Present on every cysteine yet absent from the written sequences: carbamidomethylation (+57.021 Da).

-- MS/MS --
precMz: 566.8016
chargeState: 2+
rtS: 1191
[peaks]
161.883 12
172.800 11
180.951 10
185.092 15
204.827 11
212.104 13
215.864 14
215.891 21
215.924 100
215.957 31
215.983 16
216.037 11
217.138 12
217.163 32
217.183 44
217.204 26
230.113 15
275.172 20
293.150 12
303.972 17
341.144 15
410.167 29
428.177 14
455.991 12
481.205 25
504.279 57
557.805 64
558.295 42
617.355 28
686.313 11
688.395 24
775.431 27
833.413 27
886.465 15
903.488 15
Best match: QTQSAIGTAAGK
Match confidence: 0.99
Also possible: none
Molecular formula: C46H81N15O18 | Backbone bonds with an ion: 6 of 11 | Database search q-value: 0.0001 | Order not shown by the fragments: Q1-T2, G7-A9, A10-K12
Matched peaks:
ion	m/z
y3	275.17
y6	504.28
y7	617.36
y8	688.40
y9	775.43
y10	903.49
b2	230.11
y10-NH3	886.47
b2-H2O	212.10
b3-NH3	341.14
b4-NH3	428.18
parent-H2O 2+	557.81
parent-NH3 2+	558.30

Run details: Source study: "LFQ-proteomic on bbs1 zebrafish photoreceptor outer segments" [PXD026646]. Sample organism: Danio rerio. Recorded for this sample: material: photoreceptor outer segments (retina); genotype: bbs1 knockout; time: adult, 5 months; extract: sucrose gradient enriched outer segments. Proteolytic enzyme: trypsin. Measured on Q Exactive HF (HCD).